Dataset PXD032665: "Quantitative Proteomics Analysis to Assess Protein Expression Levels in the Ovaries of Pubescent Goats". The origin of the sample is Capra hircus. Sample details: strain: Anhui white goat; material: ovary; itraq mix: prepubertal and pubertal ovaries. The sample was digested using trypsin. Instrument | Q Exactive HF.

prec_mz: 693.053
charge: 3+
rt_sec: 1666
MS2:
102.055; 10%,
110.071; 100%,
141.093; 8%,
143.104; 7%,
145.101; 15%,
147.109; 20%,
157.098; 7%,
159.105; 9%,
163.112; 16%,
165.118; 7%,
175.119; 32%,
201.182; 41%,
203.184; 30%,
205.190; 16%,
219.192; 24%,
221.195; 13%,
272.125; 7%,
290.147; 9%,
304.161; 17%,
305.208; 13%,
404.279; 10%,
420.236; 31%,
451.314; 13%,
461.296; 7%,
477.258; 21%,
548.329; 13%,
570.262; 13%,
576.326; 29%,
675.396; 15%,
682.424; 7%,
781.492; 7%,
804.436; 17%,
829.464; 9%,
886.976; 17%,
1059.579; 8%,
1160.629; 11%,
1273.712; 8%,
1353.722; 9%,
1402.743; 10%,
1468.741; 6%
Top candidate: (itraq8)-DGVVEITGK(itraq8)HEER (prob. 0.99)
Intensity explained: 53%
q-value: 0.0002
Neutral mass: 2076.137 Da
Order not fixed by the main ion series: G8-K9, H10-E11
Labelled peaks:
imm. E: 102.055
imm. H: 110.071
int. GV: 157.098
y1: 175.119
y2: 304.161
b1: 420.236
b2: 477.258
a3: 548.329
y4: 570.262
b3: 576.326
b4: 675.396
b5: 804.436
y12 2+: 829.464
y6: 1059.579
y7: 1160.629
y8: 1273.712
y9: 1402.743